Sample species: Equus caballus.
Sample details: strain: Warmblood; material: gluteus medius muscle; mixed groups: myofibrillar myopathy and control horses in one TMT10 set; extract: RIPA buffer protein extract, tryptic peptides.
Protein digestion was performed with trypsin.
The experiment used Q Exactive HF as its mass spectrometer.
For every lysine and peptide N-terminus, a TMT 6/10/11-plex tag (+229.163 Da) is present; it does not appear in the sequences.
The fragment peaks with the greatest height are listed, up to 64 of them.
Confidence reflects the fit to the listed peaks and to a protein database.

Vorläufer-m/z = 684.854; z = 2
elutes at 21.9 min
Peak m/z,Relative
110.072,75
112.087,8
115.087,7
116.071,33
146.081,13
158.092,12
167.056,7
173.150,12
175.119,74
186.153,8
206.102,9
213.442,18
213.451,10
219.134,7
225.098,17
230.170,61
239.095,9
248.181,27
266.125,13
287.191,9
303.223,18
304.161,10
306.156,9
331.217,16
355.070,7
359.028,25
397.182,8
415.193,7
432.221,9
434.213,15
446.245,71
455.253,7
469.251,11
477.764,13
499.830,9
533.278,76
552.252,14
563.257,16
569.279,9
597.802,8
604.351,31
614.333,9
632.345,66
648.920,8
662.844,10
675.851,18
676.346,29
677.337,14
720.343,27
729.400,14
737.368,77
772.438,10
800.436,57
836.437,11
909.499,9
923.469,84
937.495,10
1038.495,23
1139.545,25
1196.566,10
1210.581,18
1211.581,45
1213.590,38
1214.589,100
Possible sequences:
1) TDSVPAHQER [confident]
Modified residues: only the fixed ones
Formula: C54[13C]4H94N17[15N]O20
Theoretical neutral mass: 1367.6996 Da
Matched intensity: 66%
Bond coverage: 9 of 9
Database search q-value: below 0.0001
Taxon: Equus caballus
Order not shown by the fragments: none
Assignments: 923.469 -> y8, 737.368 -> y6, 533.278 -> b3, 110.072 -> Imm-H, 175.119 -> y1, 446.245 -> b2, 632.345 -> b4, 230.170 -> tag ion, 800.436 -> b6, 604.351 -> a4, 676.346 -> precursor-NH3²⁺, 720.343 -> y6-NH3, 1038.495 -> y9, 675.851 -> precursor-H2O²⁺, 303.223 -> a1, 331.217 -> b1, 563.257 -> int(PAHQE), 434.213 -> int(PAHQ), 729.400 -> b5, 552.252 -> y4-NH3, 266.125 -> int(HQ), 158.092 -> y1-NH3, 836.437 -> y7, 469.251 -> b7²⁺, 304.161 -> y2, 937.495 -> b7, 772.438 -> a6, 569.279 -> y4, 306.156 -> int(PAH), 614.333 -> b4-H2O, 432.221 -> y3, 909.499 -> a7, 112.087 -> Imm-R-NH3, 597.802 -> b9²⁺, 415.193 -> y3-NH3